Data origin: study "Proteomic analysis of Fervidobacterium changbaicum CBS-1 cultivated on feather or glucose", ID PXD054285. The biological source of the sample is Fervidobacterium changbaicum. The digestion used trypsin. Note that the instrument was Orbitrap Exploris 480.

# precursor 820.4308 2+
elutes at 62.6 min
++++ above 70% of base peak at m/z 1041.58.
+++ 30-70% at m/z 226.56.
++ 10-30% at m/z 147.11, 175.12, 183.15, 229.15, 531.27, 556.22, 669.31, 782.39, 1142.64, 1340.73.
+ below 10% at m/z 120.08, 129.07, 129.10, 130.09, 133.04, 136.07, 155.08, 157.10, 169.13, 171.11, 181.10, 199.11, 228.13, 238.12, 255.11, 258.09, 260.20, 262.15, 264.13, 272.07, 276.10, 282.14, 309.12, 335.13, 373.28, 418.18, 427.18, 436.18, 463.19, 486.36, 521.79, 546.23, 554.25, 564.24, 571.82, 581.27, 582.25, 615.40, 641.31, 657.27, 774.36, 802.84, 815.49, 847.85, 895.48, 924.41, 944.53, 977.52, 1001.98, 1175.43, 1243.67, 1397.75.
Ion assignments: 147.11 is y1, 260.20 is y2, 373.28 is y3, 486.36 is y4, 615.40 is y5, 815.49 is y7, 944.53 is y8, 1041.58 is y9, 1142.64 is y10, 571.82 is y10(2+), 1243.67 is y11, 1340.73 is y12, 1397.75 is y13, 129.07 is b2, 129.10 is y1-H2O, 130.09 is y1-NH3, 581.27 is b7-H2O, 582.25 is b7-NH3, 427.18 is internal PEAE, 556.22 is internal PEAEE, 669.31 is internal PEAEEI
Peptide: GANGPTTPEAEEILIK
Posterior probability: 99%
Modified residues: none | Elemental formula: C71H118N18O26 | Calculated monoisotopic mass: 1638.8465 Da | Precursor mass error: +0.4 ppm | Bond coverage: 13 of 15 | Protein match: Glutamate dehydrogenase (CBS1_04315, A0ABX5QRC7) | Location: 325-340 | Precursor neutral mass: 1638.847 Da